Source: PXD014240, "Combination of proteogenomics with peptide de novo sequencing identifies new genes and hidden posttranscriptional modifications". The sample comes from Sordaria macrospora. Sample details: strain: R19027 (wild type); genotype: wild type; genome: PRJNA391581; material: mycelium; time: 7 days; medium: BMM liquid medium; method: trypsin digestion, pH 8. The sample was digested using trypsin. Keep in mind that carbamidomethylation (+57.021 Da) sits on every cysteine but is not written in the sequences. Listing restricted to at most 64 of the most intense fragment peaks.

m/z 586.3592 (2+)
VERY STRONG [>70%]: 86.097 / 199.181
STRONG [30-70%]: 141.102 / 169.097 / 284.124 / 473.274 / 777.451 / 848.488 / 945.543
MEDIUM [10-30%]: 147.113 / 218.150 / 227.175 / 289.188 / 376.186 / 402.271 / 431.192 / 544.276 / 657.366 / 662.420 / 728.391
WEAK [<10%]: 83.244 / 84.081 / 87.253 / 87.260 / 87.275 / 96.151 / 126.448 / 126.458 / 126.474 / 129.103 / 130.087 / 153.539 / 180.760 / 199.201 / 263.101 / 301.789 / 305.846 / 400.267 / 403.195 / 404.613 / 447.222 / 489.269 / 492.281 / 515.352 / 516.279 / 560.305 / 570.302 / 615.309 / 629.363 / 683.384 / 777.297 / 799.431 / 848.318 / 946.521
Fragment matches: y1 at 147.113 | y2 at 218.150 | y3 at 289.188 | y4 at 402.271 | y5 at 515.352 | y6 at 662.420 | y7 at 777.451 | y8 at 848.488 | y9 at 945.543 | y9++ at 473.274 | b2 at 227.175 | b6 at 657.366 | y1-H2O at 129.103 | y1-NH3 at 130.087 | b5-H2O at 492.281 | a2 at 199.181 | a6 at 629.363 | int PA-CO at 141.102 | int PA at 169.097 | int DF at 263.101 | int PAD at 284.124 | int DFI at 376.186 | int PADF at 431.192 | int ADFI at 447.222 | int DFIL at 489.269 | int PADFI at 544.276 | imm K-NH3 at 84.081 | imm L/I at 86.097
Top candidate: LIPADFILAAK
Est. probability: 0.99
PTMs: none; Elemental formula: C57H94N12O14; Monoisotopic mass: 1170.7012 Da; Precursor mass error: +2.2 ppm; Intensity explained: 89%; Source protein: Glucose-6-phosphate isomerase (SMACR_00816, A0A8S9A3C7); Species: Sordaria macrospora; Observed mass: 1170.704 Da